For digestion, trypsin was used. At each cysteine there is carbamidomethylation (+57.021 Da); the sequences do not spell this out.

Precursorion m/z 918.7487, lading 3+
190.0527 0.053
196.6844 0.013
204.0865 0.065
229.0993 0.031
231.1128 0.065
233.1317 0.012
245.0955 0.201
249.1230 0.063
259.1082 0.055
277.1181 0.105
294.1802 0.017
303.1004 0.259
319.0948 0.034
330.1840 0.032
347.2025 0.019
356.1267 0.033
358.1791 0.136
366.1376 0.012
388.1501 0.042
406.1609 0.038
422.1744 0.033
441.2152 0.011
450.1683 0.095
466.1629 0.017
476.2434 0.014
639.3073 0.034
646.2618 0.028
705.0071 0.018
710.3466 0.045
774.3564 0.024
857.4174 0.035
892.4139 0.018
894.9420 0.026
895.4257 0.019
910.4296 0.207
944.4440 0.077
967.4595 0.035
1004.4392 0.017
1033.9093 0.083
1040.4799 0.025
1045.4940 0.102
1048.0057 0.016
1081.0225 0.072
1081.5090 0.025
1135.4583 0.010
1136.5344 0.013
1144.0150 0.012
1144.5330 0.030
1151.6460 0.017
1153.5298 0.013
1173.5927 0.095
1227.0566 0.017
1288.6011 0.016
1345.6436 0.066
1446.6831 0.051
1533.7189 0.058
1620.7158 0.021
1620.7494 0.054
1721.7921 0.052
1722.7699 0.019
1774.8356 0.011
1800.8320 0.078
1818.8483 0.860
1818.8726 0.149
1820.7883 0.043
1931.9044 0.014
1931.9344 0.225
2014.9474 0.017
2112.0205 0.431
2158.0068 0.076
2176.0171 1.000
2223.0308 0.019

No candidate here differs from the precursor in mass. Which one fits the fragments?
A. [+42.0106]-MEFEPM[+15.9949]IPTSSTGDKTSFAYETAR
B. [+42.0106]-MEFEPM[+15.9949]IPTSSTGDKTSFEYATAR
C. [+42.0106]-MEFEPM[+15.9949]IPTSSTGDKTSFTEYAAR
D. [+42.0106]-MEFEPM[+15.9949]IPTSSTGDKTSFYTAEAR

A = [+42.0106]-MEFEPM[+15.9949]IPTSSTGDKTSFAYETAR. Matched b and y ions by option: 19 for A, 17 for B, 16 for C and 16 for D.

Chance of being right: 0.85
Other possibilities: [+42.0106]-M[+15.9949]EFEPMIPTSSTGDKTSFAYETAR | 0.15
Annotated peaks, taking the likeliest candidate: int(PM[+15.9949]) at 245.0955; int(EF-CO) at 249.1230; int(EF-H2O) at 259.1082; int(EF) at 277.1181; b2 at 303.1004; y3 at 347.2025; int(PM[+15.9949]I) at 358.1791; int(EFE-H2O) at 388.1501; int(EFE) at 406.1609; a3 at 422.1744; b3 at 450.1683; y4 at 476.2434; y5 at 639.3073; y6 at 710.3466; y7 at 857.4174; y8 at 944.4440; y9 at 1045.4940; y21-NH3^2 at 1144.5330; y10 at 1173.5927; y11 at 1288.6011; y12 at 1345.6436; y13 at 1446.6831; y14 at 1533.7189; y15 at 1620.7494; y16 at 1721.7921; y17-H2O at 1800.8320; y17 at 1818.8483; y18 at 1931.9344; y20-CH4SO at 2112.0205; y20-H2O at 2158.0068; y20 at 2176.0171